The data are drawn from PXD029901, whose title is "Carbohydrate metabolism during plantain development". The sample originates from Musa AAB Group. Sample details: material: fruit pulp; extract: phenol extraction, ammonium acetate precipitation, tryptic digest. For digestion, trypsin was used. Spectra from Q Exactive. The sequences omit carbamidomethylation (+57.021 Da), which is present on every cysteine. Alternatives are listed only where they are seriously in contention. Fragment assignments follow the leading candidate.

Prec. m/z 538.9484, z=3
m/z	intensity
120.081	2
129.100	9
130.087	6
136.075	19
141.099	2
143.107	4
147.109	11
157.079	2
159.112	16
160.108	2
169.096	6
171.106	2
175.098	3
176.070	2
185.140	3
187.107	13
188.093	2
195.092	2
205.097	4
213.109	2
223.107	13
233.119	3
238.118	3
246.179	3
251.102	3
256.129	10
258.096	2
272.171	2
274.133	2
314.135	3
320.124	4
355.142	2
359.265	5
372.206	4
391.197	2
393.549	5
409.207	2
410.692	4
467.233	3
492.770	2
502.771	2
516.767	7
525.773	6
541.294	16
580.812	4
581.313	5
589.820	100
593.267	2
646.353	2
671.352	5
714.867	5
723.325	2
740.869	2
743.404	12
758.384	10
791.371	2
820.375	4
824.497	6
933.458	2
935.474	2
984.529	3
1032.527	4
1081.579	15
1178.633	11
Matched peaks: 246.179 [y2 +VK], 359.265 [y3 +L], 824.497 [y7], 984.529 [y8 +C], 492.770 [y8 2+], 1081.579 [y9 +P], 541.294 [y9 2+], 1178.633 [y10 +P], 589.820 [y10 2+], 671.352 [y11 2+ +Y], 714.867 [y12 2+ +S], 758.384 [y13 2+ +S], 187.107 [b2 +VS], 130.087 [y1-NH3], 580.812 [y10-H2O 2+], 581.313 [y10-NH3 2+], 169.096 [b2-H2O], 256.129 [b3-H2O], 159.112 [a2], 223.107 [int(SY-CO)], 251.102 [int(SY)], 355.142 [int(PPC)], 723.325 [int(PCPRPD)], 136.075 [Imm-Y]
Top candidate: VSSYPPCPRPDLVK (confident, 99%)
Modified residues: only the fixed ones
Calculated monoisotopic mass: 1613.8236 Da
Precursor error: -0.1 ppm
Backbone bonds with an ion: 9 of 13
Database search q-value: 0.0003
Precursor neutral mass: 1613.823 Da
Order not shown by the fragments: P8-D11, V13-K14